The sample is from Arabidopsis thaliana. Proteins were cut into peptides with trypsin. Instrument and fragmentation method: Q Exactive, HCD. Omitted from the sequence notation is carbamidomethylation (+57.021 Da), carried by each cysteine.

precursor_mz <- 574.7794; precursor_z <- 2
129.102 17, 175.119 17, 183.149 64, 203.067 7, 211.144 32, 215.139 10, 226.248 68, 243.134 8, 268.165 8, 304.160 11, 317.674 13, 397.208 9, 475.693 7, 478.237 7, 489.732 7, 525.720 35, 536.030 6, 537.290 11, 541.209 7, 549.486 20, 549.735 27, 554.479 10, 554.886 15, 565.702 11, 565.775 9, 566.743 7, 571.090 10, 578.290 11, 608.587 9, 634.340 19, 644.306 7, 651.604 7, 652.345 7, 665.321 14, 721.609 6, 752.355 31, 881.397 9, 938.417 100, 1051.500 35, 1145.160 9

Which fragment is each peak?
175.119 (y1 +R) | 578.290 (y6) | 665.321 (y7 +S) | 752.355 (y8 +S) | 881.397 (y9 +E) | 938.417 (y10 +G) | 1051.500 (y11 +L) | 211.144 (b2 +PL) | 268.165 (b3 +G) | 397.208 (b4 +E) | 183.149 (a2) | 565.775 (precursor-H2O²⁺)

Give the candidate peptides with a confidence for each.
1. PLGESSSSGTAR (firm)

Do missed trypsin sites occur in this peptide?
None present.

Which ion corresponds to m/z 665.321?
The peak at m/z 665.321 is y7: the last 7 residues (SSSGTAR), charge 1+.